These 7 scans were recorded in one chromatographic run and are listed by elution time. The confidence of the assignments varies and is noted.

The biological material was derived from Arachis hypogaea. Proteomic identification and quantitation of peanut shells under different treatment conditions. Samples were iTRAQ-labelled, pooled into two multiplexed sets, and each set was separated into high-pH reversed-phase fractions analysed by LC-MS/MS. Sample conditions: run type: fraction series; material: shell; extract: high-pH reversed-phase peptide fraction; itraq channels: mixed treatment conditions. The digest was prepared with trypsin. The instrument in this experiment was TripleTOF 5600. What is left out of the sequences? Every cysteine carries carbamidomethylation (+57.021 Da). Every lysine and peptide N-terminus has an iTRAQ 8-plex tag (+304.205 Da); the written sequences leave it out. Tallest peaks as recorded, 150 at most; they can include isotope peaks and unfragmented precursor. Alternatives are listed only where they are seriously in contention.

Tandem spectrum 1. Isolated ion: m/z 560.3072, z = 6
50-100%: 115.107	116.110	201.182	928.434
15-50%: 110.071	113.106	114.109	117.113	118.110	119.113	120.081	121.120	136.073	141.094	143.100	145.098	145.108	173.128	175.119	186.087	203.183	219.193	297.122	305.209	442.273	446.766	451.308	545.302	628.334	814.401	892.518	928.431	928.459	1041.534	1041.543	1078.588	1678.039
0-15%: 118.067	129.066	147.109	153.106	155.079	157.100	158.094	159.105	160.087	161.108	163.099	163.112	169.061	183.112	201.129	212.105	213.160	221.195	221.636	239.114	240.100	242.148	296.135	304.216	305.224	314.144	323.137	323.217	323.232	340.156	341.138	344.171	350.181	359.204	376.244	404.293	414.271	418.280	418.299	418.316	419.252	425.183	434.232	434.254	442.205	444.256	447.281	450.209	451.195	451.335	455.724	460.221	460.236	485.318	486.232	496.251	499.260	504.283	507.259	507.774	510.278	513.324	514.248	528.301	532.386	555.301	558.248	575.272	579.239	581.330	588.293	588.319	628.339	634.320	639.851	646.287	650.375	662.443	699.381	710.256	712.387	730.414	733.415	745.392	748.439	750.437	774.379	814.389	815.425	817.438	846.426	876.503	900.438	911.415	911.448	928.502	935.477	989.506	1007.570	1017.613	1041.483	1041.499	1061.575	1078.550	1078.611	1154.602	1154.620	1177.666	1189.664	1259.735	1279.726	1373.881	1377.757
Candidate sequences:
1. HADADNILVIQQGQATVTVAN[Deamidated]GNNRK, probability 90%
Theoretical neutral mass: 3355.8058 Da | Mass error: -1.9 ppm
Peaks accounted for: 304.216 is y2++ +RK, 892.518 is y5 +GNN, 446.766 is y5++, 1007.570 is y6 +N[Deamidated], 504.283 is y6++, 1078.588 is y7 +A, 1177.666 is y8 +V, 639.851 is y9++ +T, 1377.757 is y10 +V, 442.273 is b1 +H, 221.636 is b1++, 628.334 is b3 +AD, 699.381 is b4 +A, 814.401 is b5 +D, 928.434 is b6 +N, 1041.534 is b7 +I, 1154.602 is b8 +L, 1061.575 is y7-NH3, 911.415 is b6-NH3, 455.724 is b6-H2O++, 414.271 is a1, 485.318 is a2, 314.144 is internal QQG, 442.205 is internal QQGQ, 110.071 is immonium H, 113.106 is reporter, 114.109 is reporter, 115.107 is reporter, 116.110 is reporter, 117.113 is reporter, 118.110 is reporter, 119.113 is reporter, 121.120 is reporter

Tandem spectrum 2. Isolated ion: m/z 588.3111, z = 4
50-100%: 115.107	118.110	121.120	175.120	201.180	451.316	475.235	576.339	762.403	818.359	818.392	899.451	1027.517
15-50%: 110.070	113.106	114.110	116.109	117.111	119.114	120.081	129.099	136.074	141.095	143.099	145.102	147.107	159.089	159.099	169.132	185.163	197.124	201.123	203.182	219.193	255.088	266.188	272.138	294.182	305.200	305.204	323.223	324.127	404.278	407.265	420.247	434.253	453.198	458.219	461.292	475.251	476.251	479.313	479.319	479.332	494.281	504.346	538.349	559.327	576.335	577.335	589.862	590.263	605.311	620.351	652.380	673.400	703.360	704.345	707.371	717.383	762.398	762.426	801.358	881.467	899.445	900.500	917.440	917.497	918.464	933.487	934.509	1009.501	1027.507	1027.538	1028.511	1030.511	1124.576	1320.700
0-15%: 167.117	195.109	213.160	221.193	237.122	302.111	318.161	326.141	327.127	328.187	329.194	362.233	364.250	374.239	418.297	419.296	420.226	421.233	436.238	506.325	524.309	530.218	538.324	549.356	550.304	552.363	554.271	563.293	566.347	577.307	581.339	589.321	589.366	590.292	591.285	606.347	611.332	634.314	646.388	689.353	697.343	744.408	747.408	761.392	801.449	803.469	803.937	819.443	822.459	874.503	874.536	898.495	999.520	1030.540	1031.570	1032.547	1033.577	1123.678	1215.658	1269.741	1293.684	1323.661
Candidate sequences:
1. R[Deamidated]NAN[Deamidated]HQPPVLVDLDWNR, probability 55%
2. RN[Deamidated]AN[Deamidated]HQPPVLVDLDWNR, probability 45%
The peaks do not settle the modification site.
Peaks accounted for (best match): 175.120 is y1 +R, 475.235 is y3 +WN, 590.263 is y4 +D, 703.360 is y5 +L, 818.392 is y6 +D, 917.440 is y7 +V, 1030.540 is y8 +L, 576.339 is b2 +R[Deamidated]N, 762.403 is b4 +AN[Deamidated], 899.451 is b5 +H, 1027.517 is b6 +Q, 1124.576 is b7 +P, 1320.700 is b9 +PV, 717.383 is b10++ +L, 272.138 is y2-NH3, 458.219 is y3-NH3, 801.358 is y6-NH3, 899.445 is y7-H2O, 605.311 is y10-NH3++, 744.408 is b4-H2O, 881.467 is b5-H2O, 1009.501 is b6-H2O, 554.271 is b7-NH3++, 999.520 is a6, 294.182 is internal PPV, 324.127 is internal AN[Deamidated]H, 328.187 is internal LVD, 407.265 is internal PPVL, 524.309 is internal PVLVD, 110.070 is immonium H, 159.089 is immonium W, 113.106 is reporter, 114.110 is reporter, 115.107 is reporter, 116.109 is reporter, 117.111 is reporter, 118.110 is reporter, 119.114 is reporter, 121.120 is reporter, 1028.511 is b6 13C

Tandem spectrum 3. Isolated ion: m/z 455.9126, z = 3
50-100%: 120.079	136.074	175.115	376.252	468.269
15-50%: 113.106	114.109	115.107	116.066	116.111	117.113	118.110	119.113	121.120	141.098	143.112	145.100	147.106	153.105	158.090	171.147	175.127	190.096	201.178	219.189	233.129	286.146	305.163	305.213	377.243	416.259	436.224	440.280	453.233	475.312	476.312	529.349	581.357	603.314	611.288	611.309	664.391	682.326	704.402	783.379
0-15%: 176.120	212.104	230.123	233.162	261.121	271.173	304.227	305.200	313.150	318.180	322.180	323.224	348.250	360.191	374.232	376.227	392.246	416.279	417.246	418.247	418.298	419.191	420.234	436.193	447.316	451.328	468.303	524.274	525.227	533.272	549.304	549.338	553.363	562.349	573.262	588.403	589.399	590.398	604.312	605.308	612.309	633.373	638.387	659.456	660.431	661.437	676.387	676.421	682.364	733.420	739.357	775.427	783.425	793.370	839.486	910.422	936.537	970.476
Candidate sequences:
1. YLTASAMFR picked at isotope +2, probability 90%
Theoretical neutral mass: 1362.7273 Da
Peaks accounted for: 175.115 is y1 +R, 322.180 is y2 +F, 453.233 is y3 +M, 524.274 is y4 +A, 611.288 is y5 +S, 682.326 is y6 +A, 783.379 is y7 +T, 468.269 is b1 +Y, 581.357 is b2 +L, 158.090 is y1-NH3, 305.163 is y2-NH3, 436.193 is y3-NH3, 664.391 is b3-H2O, 440.280 is a1, 553.363 is a2, 682.364 is p++, 136.074 is immonium Y, 305.213 is whole tag, 113.106 is reporter, 114.109 is reporter, 115.107 is reporter, 116.111 is reporter, 117.113 is reporter, 118.110 is reporter, 119.113 is reporter, 121.120 is reporter, 176.120 is y1 13C

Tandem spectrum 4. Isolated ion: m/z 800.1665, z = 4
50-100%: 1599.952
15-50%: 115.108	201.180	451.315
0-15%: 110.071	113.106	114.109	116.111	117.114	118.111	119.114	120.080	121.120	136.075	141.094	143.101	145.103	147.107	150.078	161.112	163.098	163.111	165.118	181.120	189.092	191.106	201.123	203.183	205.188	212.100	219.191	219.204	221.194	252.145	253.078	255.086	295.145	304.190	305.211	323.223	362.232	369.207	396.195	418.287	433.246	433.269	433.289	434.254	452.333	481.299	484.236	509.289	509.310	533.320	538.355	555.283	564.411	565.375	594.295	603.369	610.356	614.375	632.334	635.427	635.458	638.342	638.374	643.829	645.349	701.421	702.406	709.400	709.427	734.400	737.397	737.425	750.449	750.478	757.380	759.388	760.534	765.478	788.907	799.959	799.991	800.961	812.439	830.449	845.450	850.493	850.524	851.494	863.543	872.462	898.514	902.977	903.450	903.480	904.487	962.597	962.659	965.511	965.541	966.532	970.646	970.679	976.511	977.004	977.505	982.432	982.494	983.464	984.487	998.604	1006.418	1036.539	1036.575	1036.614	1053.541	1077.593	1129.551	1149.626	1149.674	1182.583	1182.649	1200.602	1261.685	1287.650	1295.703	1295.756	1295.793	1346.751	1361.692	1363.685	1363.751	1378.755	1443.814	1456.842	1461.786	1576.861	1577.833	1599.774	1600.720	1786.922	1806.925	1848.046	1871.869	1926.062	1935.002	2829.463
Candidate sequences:
1. EIRPGEFQTVDIDFPNTTESYK picked at isotope +3, probability 80%
2. EIRPGEFQTVDIDFPN[Deamidated]TTESYK picked at isotope +2, probability 10%
A deamidated peptide is hard to tell from a heavier isotope of the unmodified one.
Peaks accounted for (best match): 451.315 is y1 +K, 614.375 is y2 +Y, 701.421 is y3 +S, 830.449 is y4 +E, 434.254 is b1 +E, 1261.685 is b8, 1461.786 is b10 +TV, 788.907 is b11++ +D, 845.450 is b12++ +I, 902.977 is b13++ +D, 976.511 is b14++ +F, 812.439 is y4-H2O, 1129.551 is y7-NH3, 1786.922 is b13-H2O, 1935.002 is b14-NH3, 1363.685 is b21-H2O++, 136.075 is immonium Y, 305.211 is whole tag, 113.106 is reporter, 114.109 is reporter, 115.108 is reporter, 116.111 is reporter, 117.114 is reporter, 118.111 is reporter, 119.114 is reporter, 121.120 is reporter, 903.480 is b13++ 13C, 977.004 is b14++ 13C, 977.505 is b14++ 13C2

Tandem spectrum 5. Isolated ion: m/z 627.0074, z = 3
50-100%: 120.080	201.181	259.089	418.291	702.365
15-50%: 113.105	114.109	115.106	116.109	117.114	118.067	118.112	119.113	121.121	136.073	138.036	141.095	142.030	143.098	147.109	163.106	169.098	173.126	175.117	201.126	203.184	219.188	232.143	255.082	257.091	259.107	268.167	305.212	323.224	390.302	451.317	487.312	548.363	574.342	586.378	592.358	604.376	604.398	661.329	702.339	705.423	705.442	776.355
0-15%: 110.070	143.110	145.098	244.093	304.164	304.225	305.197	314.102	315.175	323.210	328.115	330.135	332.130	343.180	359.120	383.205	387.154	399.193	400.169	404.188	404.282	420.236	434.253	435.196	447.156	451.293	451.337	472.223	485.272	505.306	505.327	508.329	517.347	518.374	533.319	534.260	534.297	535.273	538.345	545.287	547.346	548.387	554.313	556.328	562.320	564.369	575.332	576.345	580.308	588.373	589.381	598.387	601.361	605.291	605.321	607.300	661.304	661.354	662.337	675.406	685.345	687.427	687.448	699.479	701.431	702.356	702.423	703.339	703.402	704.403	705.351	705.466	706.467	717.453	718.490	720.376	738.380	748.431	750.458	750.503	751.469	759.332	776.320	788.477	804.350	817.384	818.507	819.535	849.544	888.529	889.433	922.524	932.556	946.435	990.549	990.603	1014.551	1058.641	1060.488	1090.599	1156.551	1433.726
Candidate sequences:
1. LSSLLNEDPAVMER picked at isotope +1, probability 95%
Theoretical neutral mass: 1876.9871 Da
Peaks accounted for: 175.117 is y1 +R, 304.164 is y2 +E, 435.196 is y3 +M, 534.260 is y4 +V, 702.356 is y6 +PA, 817.384 is y7 +D, 946.435 is y8 +E, 1060.488 is y9 +N, 418.291 is b1 +L, 505.327 is b2 +S, 592.358 is b3 +S, 705.442 is b4 +L, 932.556 is b6 +LN, 685.345 is y6-NH3, 487.312 is b2-H2O, 574.342 is b3-H2O, 687.427 is b4-H2O, 390.302 is a1, 564.369 is a3, 359.120 is internal NED, 305.212 is whole tag, 113.105 is reporter, 114.109 is reporter, 115.106 is reporter, 116.109 is reporter, 117.114 is reporter, 118.112 is reporter, 119.113 is reporter, 121.121 is reporter

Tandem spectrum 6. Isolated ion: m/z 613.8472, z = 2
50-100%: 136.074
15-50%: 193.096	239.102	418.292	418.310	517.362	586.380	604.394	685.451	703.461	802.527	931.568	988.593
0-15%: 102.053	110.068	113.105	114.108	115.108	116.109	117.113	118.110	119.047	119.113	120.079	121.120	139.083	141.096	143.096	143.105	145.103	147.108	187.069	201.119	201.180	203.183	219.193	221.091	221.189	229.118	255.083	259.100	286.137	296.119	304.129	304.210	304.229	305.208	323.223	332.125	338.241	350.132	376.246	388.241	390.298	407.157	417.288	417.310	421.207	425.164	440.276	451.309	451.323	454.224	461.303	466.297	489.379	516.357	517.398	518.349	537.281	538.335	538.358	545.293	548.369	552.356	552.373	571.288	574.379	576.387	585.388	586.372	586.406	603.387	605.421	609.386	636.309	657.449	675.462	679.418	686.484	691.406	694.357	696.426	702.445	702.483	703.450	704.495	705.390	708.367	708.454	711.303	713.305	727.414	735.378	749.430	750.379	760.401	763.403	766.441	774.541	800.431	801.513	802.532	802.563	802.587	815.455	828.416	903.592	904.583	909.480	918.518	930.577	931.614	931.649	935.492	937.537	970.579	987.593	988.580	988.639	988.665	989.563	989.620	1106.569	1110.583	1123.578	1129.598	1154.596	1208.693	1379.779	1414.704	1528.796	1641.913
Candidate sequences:
1. IVSVVEGYG, probability 99%
Theoretical neutral mass: 1225.6861 Da | Mass error: -5.1 ppm | Termini: one end was not made by the enzyme
Peaks accounted for: 239.102 is y2 +YG, 296.119 is y3 +G, 425.164 is y4 +E, 418.292 is b1 +I, 517.362 is b2 +V, 604.394 is b3 +S, 703.461 is b4 +V, 802.532 is b5 +V, 931.568 is b6 +E, 988.593 is b7 +G, 221.091 is y2-H2O, 407.157 is y4-H2O, 586.380 is b3-H2O, 685.451 is b4-H2O, 970.579 is b7-H2O, 390.298 is a1, 675.462 is a4, 187.069 is internal EG, 229.118 is internal VE, 286.137 is internal VEG, 350.132 is internal EGY, 102.053 is immonium E, 136.074 is immonium Y, 113.105 is reporter, 114.108 is reporter, 115.108 is reporter, 116.109 is reporter, 117.113 is reporter, 118.110 is reporter, 119.113 is reporter, 121.120 is reporter

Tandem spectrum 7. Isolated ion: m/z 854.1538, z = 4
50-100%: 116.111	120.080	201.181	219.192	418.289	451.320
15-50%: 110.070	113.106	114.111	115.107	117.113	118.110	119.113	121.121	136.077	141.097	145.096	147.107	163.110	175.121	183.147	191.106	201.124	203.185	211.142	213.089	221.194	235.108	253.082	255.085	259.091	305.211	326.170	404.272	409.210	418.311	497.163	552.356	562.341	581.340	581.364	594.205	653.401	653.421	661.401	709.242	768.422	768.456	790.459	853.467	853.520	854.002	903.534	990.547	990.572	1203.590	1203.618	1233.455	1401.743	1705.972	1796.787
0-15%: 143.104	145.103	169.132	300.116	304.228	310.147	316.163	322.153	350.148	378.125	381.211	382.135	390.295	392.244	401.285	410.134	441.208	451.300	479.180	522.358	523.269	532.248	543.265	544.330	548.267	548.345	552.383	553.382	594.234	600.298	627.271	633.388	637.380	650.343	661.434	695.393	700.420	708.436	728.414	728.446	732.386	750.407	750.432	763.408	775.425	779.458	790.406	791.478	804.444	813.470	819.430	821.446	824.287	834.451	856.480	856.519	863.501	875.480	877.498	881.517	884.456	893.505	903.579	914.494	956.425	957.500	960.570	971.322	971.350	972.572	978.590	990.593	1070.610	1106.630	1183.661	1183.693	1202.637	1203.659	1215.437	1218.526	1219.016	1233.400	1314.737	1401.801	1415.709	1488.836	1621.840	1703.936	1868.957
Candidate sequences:
1. LYFQTMDPDHEDNFDFDPLDTTK picked at isotope +1, probability 40%
2. LYFQTMDPDHEDN[Deamidated]FDFDPLDTTK, probability 40%
A deamidated peptide is hard to tell from a heavier isotope of the unmodified one.
Peaks accounted for (best match): 451.320 is y1 +K, 552.356 is y2 +T, 653.421 is y3 +T, 768.422 is y4 +D, 881.517 is y5 +L, 418.289 is b1 +L, 581.364 is b2 +Y, 728.414 is b3 +F, 856.480 is b4 +Q, 1203.590 is b7 +TMD, 1415.709 is b9 +PD, 1796.787 is b12 +HED, 750.432 is y4-H2O, 863.501 is y5-H2O, 960.570 is y6-H2O, 390.295 is a1, 700.420 is a3, 326.170 is internal DPL, 378.125 is internal DFD, 382.135 is internal DHE, 110.070 is immonium H, 136.077 is immonium Y, 305.211 is whole tag, 113.106 is reporter, 114.111 is reporter, 115.107 is reporter, 116.111 is reporter, 117.113 is reporter, 118.110 is reporter, 119.113 is reporter, 121.121 is reporter